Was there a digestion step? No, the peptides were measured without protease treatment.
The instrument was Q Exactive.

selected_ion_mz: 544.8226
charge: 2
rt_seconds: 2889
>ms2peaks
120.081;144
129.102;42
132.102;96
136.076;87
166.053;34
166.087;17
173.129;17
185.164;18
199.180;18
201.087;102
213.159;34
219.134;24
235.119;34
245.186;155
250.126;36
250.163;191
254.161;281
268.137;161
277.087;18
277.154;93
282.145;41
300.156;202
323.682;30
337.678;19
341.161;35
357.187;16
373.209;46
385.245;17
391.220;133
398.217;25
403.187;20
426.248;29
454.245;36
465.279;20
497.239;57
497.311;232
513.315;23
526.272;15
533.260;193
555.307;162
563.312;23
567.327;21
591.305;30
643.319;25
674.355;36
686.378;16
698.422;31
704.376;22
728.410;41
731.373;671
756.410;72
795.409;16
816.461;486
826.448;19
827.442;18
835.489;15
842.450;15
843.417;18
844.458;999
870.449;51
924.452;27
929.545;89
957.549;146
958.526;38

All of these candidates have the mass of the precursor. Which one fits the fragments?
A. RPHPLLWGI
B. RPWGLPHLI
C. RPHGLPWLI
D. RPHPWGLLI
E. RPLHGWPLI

The peptide is RPHPWGLLI (D). Ion types: b and y; matched: 6 for A, 6 for B, 8 for C, 11 for D and 6 for E.

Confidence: confident
Identified fragments:
132.102	y1
235.119	int(PH)
245.186	y2
254.161	b2
337.678	b5++
341.161	int(PWG)
357.187	b6-H2O++
373.209	b3-H2O
391.220	b3
454.245	int(PWGL)
567.327	int(PWGLL)
674.355	b5
698.422	y6
731.373	b6
816.461	a7
826.448	b7-H2O
827.442	b7-NH3
835.489	y7
844.458	b7
929.545	a8
957.549	b8